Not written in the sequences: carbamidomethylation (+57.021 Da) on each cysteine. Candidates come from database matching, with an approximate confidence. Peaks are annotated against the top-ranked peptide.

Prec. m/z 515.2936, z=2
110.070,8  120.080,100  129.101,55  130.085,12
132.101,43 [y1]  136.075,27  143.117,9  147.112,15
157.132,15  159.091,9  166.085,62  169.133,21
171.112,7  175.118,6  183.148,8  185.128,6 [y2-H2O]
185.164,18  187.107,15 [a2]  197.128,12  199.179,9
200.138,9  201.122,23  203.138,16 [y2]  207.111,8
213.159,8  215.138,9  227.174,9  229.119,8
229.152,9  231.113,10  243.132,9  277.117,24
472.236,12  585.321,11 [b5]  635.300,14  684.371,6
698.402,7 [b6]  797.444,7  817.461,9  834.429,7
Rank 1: DVKLEIEAI
Confidence: 75%
Runners-up: none found
Precursor neutral mass: 1028.573 Da

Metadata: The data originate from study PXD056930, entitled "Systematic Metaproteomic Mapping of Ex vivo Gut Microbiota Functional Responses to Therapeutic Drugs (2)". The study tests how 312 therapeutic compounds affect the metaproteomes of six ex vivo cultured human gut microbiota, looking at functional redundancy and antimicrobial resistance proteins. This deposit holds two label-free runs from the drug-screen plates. Recorded for this sample: organism: human gut metagenome; material: feces (ex vivo cultured gut microbiota). The digest was prepared with trypsin. The instrument in this experiment was Orbitrap Exploris 480; ions were fragmented by HCD.